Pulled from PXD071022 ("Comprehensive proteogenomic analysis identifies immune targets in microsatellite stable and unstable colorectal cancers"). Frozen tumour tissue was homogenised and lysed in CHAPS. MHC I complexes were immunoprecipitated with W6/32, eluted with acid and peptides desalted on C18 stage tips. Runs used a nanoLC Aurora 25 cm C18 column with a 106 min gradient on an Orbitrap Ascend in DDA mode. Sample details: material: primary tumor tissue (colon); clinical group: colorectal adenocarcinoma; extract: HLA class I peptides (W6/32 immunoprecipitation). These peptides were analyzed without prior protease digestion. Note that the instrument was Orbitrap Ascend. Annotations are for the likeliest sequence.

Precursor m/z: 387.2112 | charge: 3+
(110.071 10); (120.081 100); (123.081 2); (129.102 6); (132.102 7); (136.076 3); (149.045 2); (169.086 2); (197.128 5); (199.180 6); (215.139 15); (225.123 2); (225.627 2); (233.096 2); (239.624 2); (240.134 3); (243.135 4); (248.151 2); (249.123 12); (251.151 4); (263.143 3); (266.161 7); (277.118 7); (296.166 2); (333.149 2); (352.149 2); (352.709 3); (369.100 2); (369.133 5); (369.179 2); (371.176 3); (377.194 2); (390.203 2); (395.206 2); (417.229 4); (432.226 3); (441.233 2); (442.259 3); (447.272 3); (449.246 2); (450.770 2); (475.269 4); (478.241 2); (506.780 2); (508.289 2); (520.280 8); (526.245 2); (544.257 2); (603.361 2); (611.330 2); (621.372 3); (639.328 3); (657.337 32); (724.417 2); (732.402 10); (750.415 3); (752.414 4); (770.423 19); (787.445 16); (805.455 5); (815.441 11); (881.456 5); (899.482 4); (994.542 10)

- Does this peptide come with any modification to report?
  No modifications to list.

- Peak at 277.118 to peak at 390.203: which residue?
  The interval measures 113.085 and matches leucine or isoleucine (L/I), residue mass 113.084.

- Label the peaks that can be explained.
  imm(H) 110.071, imm(F) 120.081, y1+ 132.102, int. EL-CO 215.139, int. EL-H2O 225.123, int. EL 243.135, a2+ 249.123, int. LH 251.151, y2+ 263.143, int. HK 266.161, b2+ 277.118, int. HKE-H2O 377.194, b3+ 390.203, int. HKE 395.206, y7++ 442.259, b7++ 449.246, y8++ 506.780, int. LHKE 508.289, y4+ 520.280, int. HKEM 526.245, y5-H2O+ 639.328, y5+ 657.337, y6-H2O+ 752.414, y6+ 770.423, y8-H2O+ 994.542

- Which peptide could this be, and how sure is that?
  FELLHKEML (almost certain, 99%)